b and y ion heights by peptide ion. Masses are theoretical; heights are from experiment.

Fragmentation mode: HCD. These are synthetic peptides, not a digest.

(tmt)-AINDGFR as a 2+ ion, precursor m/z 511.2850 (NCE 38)
[847.451,100] (b6)
[721.363,70] (y6)
[700.383,290] (b5)
[643.361,589] (b4)
[608.279,50] (y5)
[528.334,120] (b3)
[494.236,20] (y4)
[414.291,130] (b2)
[379.209,999] (y3)
[322.187,70] (y2)
[301.207,200] (b1)
[175.119,370] (y1)

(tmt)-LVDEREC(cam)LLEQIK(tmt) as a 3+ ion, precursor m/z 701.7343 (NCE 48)
[859.545,50] (y5)
[842.493,20] (b5)
[807.922,30] (b11++)
[773.927,30] (y10++)
[746.461,140] (y4)
[743.892,60] (b10++)
[686.392,200] (b4)
[622.829,60] (b8++)
[617.418,120] (y3)
[566.287,50] (b7++)
[557.350,929] (b3)
[489.360,310] (y2)
[486.272,30] (b6++)
[442.323,370] (b2)
[421.750,90] (b5++)
[376.276,999] (y1)
[343.254,879] (b1)

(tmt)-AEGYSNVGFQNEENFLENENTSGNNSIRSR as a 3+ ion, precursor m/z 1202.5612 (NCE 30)
[1716.282,111] (b29++)
[1654.755,185] (b13)
[1653.238,111] (y29++)
[1588.717,296] (y28++)
[1525.712,148] (b12)
[1478.674,185] (y26++)
[1435.158,74] (y25++)
[1396.669,111] (b11)
[1378.137,185] (y24++)
[1328.603,444] (y23++)
[1300.092,111] (y22++)
[1282.627,222] (b10)
[1226.558,111] (y21++)
[1162.529,185] (y20++)
[1154.568,370] (b9)
[1105.507,74] (y19++)
[1040.986,407] (y18++)
[1007.500,185] (b8)
[976.464,629] (y17++)
[950.478,666] (b7)
[919.443,111] (y16++)
[851.410,407] (b6)
[845.909,111] (y15++)
[789.367,148] (y14++)
[737.367,185] (b5)
[724.845,999] (y13++)
[667.824,111] (y12++)
[650.335,259] (b4)
[618.368,74] (y5)
[603.303,666] (y11++)
[546.281,148] (y10++)
[495.757,111] (y9++)
[487.271,148] (b3)
[452.241,111] (y8++)
[430.250,518] (b2)
[366.709,37] (y6++)
[301.207,296] (b1)
[262.151,185] (y2)
[175.119,148] (y1)

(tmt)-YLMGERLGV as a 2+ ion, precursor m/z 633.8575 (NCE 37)
[874.482,609] (y8)
[823.422,480] (b5)
[761.397,410] (y7)
[694.380,440] (b4)
[637.358,819] (b3)
[630.357,300] (y6)
[575.318,130] (b8++)
[573.336,50] (y5)
[546.807,60] (b7++)
[506.318,809] (b2)
[490.265,759] (b6++)
[444.293,450] (y4)
[393.234,999] (b1)
[288.192,100] (y3)
[175.108,350] (y2)
[118.086,100] (y1)

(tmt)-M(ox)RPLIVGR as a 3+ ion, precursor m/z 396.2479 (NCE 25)
[654.430,999] (y6)
[557.377,130] (y5)
[506.812,200] (b7++)
[478.302,200] (b6++)
[444.293,619] (y4)
[428.767,120] (b5++)
[405.769,270] (y7++)
[372.225,90] (b4++)
[331.209,649] (y3)
[327.719,240] (y6++)
[267.157,779] (b2++)
[232.140,140] (y2)
[222.650,30] (y4++)
[175.119,659] (y1)